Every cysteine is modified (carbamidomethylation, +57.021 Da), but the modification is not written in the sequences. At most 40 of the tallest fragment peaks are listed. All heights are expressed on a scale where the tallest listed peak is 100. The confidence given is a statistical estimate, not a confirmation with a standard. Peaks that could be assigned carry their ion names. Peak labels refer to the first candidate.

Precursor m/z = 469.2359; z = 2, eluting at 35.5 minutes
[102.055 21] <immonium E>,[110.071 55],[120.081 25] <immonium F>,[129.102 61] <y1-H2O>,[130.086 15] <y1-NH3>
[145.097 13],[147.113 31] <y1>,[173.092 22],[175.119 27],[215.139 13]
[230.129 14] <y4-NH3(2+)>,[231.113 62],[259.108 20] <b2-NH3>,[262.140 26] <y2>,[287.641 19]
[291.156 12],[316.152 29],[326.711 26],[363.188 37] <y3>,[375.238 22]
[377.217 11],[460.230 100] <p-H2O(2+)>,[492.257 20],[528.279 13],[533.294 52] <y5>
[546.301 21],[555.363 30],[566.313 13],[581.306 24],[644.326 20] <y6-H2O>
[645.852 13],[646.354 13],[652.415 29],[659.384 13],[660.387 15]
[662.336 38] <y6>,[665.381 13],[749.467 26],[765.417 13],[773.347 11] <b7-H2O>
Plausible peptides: {"QFEGLTDK": "99%"}
Formula: C41H64N10O15
Calculated mass: 936.4553 Da
Precursor mass error: +2.1 ppm
Bonds covered: 5 of 7
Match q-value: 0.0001
Protein match: Erlin (Erlin2, G3H1G8)
Measured neutral mass: 936.457 Da
Probable co-eluting peptide: KGGDGIKPPPIIGR (3+, m/z 468.95): 175.12 [y1]; 528.28 [b6]; 555.36 [y5]; 652.42 [y6]; 749.47 [y7]

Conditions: organism=Cricetulus griseus. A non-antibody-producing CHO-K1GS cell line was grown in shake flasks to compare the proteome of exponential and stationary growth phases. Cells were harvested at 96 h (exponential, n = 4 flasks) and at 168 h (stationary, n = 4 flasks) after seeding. Digestion of the proteins employed trypsin. Instrument = Orbitrap Eclipse; fragmentation = HCD.